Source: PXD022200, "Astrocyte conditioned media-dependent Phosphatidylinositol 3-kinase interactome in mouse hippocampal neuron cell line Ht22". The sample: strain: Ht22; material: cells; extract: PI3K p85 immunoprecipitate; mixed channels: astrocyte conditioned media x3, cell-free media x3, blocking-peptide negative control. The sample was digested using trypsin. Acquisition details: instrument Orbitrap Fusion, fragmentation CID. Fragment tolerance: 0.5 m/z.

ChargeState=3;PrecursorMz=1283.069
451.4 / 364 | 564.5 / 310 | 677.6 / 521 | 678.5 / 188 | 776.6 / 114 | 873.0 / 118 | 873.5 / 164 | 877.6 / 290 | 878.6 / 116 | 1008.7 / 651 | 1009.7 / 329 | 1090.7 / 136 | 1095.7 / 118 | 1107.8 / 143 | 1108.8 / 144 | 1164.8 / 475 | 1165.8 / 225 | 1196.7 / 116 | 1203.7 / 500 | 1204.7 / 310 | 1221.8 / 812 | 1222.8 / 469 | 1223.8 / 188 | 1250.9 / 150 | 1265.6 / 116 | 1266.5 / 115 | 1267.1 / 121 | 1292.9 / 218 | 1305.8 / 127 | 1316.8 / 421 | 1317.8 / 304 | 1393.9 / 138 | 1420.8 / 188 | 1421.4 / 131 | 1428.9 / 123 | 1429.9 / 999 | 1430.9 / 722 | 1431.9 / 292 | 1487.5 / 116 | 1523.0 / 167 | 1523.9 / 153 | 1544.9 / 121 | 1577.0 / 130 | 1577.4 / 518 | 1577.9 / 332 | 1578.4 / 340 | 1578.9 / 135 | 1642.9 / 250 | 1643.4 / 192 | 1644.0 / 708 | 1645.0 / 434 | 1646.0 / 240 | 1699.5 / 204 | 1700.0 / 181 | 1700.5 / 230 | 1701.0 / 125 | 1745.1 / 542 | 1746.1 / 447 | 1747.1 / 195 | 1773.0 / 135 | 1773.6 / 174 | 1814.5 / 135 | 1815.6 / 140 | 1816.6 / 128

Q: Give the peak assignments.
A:
y1+ +K(itraq8)	451.4
y2+ +I	564.5
y3+ +L	677.6
y4+ +V	776.6
y5+ +T	877.6
y6+ +M	1008.7
y7+ +V	1107.8
y8+ +G	1164.8
y9+ +G	1221.8
y10+ +A	1292.9
y11+ +T	1393.9
y12+ +E	1523.0
b8+	1203.7
b9+ +L	1316.8
b10+ +L	1429.9
b11+ +D	1544.9
b12+ +V	1644.0
b13+ +T	1745.1
b13++	873.0
b29++	1642.9
b28-H2O++	1577.0
b7+ or y7-NH3+	1090.7
y3+ M+1	678.5
y5+ M+1	878.6
y6+ M+1	1009.7
y8+ M+1	1165.8
b8+ M+1	1204.7
y9+ M+1	1222.8
b9+ M+1	1317.8
b10+ M+1	1430.9
y12+ M+1	1523.9
b12+ M+1	1645.0
b13+ M+1	1746.1

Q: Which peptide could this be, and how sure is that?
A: (itraq8)-SENVQDLLLLDVTPLSLGIETAGGVMTVLIK(itraq8), probability 99%